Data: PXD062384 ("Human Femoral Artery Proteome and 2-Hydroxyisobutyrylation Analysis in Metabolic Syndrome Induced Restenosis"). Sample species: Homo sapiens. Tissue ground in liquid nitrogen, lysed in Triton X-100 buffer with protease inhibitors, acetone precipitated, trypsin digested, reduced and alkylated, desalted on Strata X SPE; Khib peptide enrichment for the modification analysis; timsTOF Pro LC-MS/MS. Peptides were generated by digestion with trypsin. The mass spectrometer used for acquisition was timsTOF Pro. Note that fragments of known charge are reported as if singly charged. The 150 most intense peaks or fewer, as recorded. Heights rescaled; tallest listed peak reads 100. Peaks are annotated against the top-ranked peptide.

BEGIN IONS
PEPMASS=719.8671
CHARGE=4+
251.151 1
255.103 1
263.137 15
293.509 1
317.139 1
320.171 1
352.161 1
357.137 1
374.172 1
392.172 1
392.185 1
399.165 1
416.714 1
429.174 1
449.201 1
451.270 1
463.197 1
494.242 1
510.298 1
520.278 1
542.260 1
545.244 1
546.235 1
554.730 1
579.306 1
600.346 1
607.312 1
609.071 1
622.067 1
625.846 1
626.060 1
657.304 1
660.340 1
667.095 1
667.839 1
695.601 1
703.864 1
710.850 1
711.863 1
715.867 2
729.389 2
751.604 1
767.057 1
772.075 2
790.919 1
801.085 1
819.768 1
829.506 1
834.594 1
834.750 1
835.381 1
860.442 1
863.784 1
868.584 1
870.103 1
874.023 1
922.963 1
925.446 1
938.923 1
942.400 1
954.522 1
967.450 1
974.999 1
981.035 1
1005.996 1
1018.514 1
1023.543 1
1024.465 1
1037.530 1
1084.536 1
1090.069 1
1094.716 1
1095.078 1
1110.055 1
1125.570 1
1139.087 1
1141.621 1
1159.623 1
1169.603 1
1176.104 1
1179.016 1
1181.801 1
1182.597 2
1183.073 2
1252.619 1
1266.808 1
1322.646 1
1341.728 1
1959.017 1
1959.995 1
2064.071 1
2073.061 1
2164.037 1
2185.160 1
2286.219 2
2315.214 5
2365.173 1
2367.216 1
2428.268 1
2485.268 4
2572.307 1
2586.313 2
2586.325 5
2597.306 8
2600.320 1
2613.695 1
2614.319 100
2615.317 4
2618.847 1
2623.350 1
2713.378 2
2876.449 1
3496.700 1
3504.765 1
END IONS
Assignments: 2614.319 (b24), 263.137 (y2), 2597.306 (b24-NH3), 2485.268 (b23), 2615.317 (b24 iso1), 2586.313 (a24), 729.389 (b19+++), 772.075 (b20+++), 2073.061 (b18), 1959.017 (b17), 2876.449 (p), 2428.268 (b22), 374.172 (y3-H2O), 251.151 (b2), 451.270 (b4), 320.171 (b3-H2O), 392.185 (y3), 449.201 (y4)
Suggested sequence: IHSLSSNKPQRPVFTHENIQGGGEPF (confidence 90%)
Modified residues: none
Elemental formula: C127H194N38O39
Monoisotopic mass: 2875.4365 Da
Precursor neutral mass: 2875.439 Da
Peptide ends: one end was not made by the enzyme
Order not fixed by the main ion series: I1-H2, S3-L4, S5-E17, P25-F26